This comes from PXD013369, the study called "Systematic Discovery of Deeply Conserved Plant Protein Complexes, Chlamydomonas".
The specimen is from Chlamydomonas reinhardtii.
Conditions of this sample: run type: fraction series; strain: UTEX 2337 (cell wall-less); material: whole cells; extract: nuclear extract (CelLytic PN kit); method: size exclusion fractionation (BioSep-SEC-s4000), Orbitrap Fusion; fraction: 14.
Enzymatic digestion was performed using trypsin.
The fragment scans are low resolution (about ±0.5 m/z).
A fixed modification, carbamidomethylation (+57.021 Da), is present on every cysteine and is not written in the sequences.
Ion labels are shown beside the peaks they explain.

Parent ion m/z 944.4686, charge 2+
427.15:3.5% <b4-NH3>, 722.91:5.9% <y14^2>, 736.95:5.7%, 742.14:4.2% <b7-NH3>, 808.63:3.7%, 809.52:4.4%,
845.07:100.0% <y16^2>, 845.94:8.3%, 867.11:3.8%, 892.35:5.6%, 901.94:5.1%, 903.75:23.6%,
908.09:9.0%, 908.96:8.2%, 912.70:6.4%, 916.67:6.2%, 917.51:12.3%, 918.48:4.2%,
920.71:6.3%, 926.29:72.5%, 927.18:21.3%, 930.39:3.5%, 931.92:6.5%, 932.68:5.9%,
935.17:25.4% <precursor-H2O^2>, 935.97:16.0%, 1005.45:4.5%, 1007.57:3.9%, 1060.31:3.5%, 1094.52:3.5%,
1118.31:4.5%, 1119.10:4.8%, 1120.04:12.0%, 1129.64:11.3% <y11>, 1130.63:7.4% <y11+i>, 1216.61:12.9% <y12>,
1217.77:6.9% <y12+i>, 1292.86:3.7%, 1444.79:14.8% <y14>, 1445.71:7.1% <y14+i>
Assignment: QAPM[Oxidation]PMSPLESLASSAVR (prob. 60%)